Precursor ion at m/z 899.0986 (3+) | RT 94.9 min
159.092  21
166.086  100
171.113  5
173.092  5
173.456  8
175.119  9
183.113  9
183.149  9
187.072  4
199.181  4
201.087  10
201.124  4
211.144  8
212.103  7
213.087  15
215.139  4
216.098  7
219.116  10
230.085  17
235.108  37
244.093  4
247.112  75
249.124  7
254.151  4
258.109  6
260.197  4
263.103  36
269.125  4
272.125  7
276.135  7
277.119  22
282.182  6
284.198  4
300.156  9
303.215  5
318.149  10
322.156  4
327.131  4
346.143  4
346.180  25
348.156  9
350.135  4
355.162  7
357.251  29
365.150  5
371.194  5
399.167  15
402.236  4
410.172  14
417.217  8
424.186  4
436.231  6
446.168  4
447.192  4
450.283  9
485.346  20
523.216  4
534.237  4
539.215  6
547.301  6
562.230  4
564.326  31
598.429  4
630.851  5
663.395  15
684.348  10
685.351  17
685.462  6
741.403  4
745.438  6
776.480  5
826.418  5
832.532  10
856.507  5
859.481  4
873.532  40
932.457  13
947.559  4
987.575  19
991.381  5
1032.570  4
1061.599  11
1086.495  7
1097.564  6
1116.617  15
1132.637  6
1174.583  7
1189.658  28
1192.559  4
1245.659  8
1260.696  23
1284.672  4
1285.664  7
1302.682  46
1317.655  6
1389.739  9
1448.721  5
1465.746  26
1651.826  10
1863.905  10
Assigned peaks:
  303.215 y2
  450.283 y3
  564.326 y4
  663.395 y5
  776.480 y6
  873.532 y7
  987.575 y8
  1116.617 y9
  1245.659 y10
  1302.682 y11
  1465.746 y12
  1651.826 y13
  826.418 y13++
  1863.905 y15
  932.457 y15++
  247.112 b2
  346.180 b3
  417.217 b4
  547.301 y4-NH3
  856.507 y7-NH3
  1284.672 y11-H2O
  1285.664 y11-NH3
  1448.721 y12-NH3
  183.113 b2-CH4SO
  282.182 b3-CH4SO
  219.116 a2
  272.125 int AEA
  300.156 int VAE
  318.149 int M(ox)VA
  327.131 int NPD
  350.135 int YGE
  371.194 int VAEA
  399.167 int PDW
  447.192 int M(ox)VAE
  562.230 int PDWY
  159.092 imm. W
Putative peptide: VM(ox)VAEATNPDWYGEENPLVNFRK (99%)
PTMs: oxidation on M2 | Monoisotopic mass: 2694.2748 Da | Precursor mass error: -0.3 ppm | Cleavages seen: 16 of 22 | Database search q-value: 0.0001 | Order not shown by the fragments: V1-M2, E5-N8, P9-D10, R22-K23

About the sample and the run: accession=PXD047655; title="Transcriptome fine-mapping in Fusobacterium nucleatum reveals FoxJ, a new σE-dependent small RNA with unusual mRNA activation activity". Sample organism: Fusobacterium nucleatum subsp. nucleatum ATCC 23726. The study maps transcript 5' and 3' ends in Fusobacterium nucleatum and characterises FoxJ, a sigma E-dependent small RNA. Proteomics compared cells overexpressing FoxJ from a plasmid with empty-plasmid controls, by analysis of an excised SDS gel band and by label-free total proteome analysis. Digested with trypsin. Instrument used: Orbitrap Fusion. Fragmentation used: HCD.